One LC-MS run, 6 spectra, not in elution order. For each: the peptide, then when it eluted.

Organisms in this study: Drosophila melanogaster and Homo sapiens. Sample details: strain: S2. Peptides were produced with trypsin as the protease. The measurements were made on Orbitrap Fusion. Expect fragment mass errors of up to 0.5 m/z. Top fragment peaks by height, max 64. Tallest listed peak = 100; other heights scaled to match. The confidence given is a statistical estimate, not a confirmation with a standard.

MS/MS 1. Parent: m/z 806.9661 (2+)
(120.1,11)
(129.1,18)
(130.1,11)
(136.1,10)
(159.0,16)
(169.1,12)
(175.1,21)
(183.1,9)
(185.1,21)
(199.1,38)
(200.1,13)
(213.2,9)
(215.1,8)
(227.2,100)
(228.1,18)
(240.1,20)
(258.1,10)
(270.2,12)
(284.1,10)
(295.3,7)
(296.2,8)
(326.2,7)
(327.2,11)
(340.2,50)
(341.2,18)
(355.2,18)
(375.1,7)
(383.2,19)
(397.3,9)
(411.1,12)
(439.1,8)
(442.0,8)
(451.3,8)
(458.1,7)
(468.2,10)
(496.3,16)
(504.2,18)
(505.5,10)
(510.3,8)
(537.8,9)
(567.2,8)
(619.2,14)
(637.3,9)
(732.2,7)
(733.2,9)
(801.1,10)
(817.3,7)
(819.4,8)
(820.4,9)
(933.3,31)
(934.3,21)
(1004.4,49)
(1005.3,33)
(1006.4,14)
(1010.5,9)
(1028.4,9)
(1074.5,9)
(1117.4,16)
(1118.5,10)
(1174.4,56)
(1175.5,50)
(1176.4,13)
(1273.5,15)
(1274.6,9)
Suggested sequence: ILLVGIANSLDLTDR (near certain, 99%)
Ion assignments: 175.1 [y1], 199.1 [a2], 227.2 [b2], 340.2 [b3], 411.1 [a4], 439.1 [b4], 458.1 [y8-H2O 2+], 468.2 [a5], 496.3 [b5], 504.2 [y4], 619.2 [y5], 637.3 [y12 2+], 732.2 [y6], 819.4 [y7], 933.3 [y8], 934.3 [y8 iso1], 1004.4 [y9], 1005.3 [y9 iso1], 1117.4 [y10], 1118.5 [y10 iso1], 1174.4 [y11], 1175.5 [y11 iso1], 1273.5 [y12], 1274.6 [y12 iso1]
Recorded at 33.4 min

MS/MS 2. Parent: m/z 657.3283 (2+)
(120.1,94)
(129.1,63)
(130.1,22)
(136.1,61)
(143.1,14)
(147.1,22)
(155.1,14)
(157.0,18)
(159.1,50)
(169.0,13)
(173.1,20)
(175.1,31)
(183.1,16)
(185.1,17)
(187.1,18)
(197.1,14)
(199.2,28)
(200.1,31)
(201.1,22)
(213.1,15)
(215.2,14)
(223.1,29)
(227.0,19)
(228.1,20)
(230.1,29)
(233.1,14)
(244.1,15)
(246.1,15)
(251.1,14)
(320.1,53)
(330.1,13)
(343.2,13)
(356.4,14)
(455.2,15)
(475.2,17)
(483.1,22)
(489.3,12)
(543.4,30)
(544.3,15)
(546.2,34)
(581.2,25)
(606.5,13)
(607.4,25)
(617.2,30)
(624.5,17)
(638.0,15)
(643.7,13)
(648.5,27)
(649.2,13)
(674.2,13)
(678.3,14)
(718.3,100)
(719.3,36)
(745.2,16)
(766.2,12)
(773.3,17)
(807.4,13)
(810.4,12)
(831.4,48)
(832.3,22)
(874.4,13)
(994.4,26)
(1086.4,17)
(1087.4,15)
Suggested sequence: DGFYITASGNIR (near certain, 99%)
Ion assignments: 120.1 [immonium F], 136.1 [immonium Y], 155.1 [b2-H2O], 157.0 [y1-H2O], 173.1 [b2], 175.1 [y1], 320.1 [b3], 455.2 [a4], 483.1 [b4], 546.2 [y5], 617.2 [y6], 648.5 [parent-H2O 2+], 718.3 [y7], 719.3 [y7 iso1], 831.4 [y8], 832.3 [y8 iso1], 994.4 [y9]
Recorded at 23.9 min

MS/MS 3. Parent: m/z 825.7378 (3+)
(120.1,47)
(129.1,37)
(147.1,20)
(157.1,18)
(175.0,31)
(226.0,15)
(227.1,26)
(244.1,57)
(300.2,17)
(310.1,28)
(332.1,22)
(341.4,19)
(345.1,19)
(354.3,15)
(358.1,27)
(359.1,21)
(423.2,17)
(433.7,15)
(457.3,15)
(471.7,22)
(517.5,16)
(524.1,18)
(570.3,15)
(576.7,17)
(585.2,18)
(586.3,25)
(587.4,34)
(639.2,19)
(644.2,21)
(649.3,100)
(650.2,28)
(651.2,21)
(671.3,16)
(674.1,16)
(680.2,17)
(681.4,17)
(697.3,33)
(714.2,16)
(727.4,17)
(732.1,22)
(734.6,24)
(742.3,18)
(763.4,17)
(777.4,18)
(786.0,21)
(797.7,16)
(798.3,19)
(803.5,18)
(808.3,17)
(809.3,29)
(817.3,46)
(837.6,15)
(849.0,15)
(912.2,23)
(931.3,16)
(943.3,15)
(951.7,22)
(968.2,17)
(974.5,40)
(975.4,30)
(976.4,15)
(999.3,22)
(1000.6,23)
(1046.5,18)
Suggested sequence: KKIEATGVFVNDDDNDENINPK (near certain, 99%)
Ion assignments: 120.1 [immonium F], 129.1 [y1-H2O or b2 2+], 147.1 [y1], 226.0 [y2-H2O], 244.1 [y2], 358.1 [y3], 570.3 [b5], 585.2 [y5], 587.4 [y10 2+], 671.3 [b6], 697.3 [y6-NH3], 714.2 [y6], 809.3 [b8-H2O], 943.3 [y8], 974.5 [b9], 975.4 [b9 iso1]
Recorded at 17.0 min

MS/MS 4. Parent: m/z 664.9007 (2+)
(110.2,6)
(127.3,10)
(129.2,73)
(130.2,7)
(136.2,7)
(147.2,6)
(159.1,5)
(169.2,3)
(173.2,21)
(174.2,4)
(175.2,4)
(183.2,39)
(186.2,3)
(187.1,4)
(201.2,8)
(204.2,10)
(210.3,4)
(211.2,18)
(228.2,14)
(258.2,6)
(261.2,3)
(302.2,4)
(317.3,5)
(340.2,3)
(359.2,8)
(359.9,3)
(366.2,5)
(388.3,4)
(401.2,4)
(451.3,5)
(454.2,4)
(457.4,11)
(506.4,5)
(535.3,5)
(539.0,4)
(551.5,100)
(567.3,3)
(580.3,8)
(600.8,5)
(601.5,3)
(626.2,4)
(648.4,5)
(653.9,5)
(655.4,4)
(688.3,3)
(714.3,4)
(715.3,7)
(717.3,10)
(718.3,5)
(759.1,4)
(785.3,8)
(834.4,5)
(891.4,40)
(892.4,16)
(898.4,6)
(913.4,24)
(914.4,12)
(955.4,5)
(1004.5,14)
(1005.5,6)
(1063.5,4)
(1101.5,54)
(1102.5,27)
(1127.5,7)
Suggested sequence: KVPLGGELFALGK (near certain, 99%)
Ion assignments: 187.1 [y2-NH3], 204.2 [y2], 211.2 [b2-NH3], 228.2 [b2], 317.3 [y3], 388.3 [y4], 551.5 [y11 2+], 600.8 [y12 2+], 648.4 [y6], 834.4 [y8], 891.4 [y9], 892.4 [y9 iso1], 913.4 [a9], 1004.5 [y10], 1005.5 [y10 iso1], 1101.5 [y11], 1102.5 [y11 iso1]
Recorded at 24.4 min

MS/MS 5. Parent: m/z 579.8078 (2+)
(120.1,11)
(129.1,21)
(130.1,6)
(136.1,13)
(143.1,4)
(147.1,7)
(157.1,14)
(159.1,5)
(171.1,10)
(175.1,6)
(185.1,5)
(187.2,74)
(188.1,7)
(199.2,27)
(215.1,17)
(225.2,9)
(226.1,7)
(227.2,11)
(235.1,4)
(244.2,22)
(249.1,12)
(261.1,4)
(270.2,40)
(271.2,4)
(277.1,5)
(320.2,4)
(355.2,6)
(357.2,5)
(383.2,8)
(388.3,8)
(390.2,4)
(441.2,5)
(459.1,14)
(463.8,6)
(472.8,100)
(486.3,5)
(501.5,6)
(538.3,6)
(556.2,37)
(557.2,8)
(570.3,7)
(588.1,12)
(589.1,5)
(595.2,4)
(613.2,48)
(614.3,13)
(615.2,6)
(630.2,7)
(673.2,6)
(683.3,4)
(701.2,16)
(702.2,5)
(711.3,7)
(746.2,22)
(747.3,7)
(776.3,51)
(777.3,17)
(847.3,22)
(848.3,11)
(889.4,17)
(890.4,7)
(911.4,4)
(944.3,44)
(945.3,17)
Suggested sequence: TIPTMEELPK (near certain, 99%)
Ion assignments: 147.1 [y1], 187.2 [a2], 215.1 [b2], 244.2 [y2], 357.2 [y3], 472.8 [y8 2+], 486.3 [y4], 673.2 [b6], 746.2 [y6], 747.3 [y6 iso1], 847.3 [y7], 848.3 [y7 iso1], 944.3 [y8], 945.3 [y8 iso1]
Recorded at 21.0 min

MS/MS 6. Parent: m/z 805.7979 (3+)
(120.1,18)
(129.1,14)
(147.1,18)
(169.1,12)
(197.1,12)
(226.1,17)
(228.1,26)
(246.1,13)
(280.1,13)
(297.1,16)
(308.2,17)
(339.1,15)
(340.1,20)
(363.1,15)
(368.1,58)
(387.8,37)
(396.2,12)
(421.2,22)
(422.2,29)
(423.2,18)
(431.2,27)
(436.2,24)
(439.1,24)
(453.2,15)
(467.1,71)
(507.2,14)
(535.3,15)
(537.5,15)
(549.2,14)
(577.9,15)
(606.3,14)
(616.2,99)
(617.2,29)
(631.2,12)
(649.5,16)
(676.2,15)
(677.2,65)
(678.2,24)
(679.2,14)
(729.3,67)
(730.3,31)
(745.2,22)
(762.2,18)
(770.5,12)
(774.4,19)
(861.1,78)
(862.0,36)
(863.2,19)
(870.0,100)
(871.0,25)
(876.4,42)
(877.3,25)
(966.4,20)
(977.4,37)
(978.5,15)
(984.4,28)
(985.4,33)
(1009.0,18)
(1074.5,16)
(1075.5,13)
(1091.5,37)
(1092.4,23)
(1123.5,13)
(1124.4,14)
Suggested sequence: VAGPAAPLPPIIGGLNTFLGQGQVK (near certain, 99%)
Ion assignments: 120.1 [immonium F], 147.1 [y1], 228.1 [b3 or y2-H2O], 246.1 [y2], 280.1 [y5 2+], 297.1 [a4], 368.1 [a5], 387.8 [b9 2+], 396.2 [b5], 431.2 [y4], 439.1 [a6 or y8 2+], 467.1 [b6], 549.2 [b12 2+], 577.9 [b13 2+], 606.3 [b14 2+], 616.2 [y6], 617.2 [y6 iso1], 631.2 [y12 2+], 677.2 [b8], 678.2 [b8 iso1], 729.3 [y7], 730.3 [y7 iso1], 770.5 [b17 2+], 774.4 [b9], 870.0 [y17 2+], 876.4 [y8], 877.3 [y8 iso1], 977.4 [y9], 978.5 [y9 iso1], 984.4 [b11], 1091.5 [y10], 1092.4 [y10 iso1], 1123.5 [y23 2+]
Recorded at 37.0 min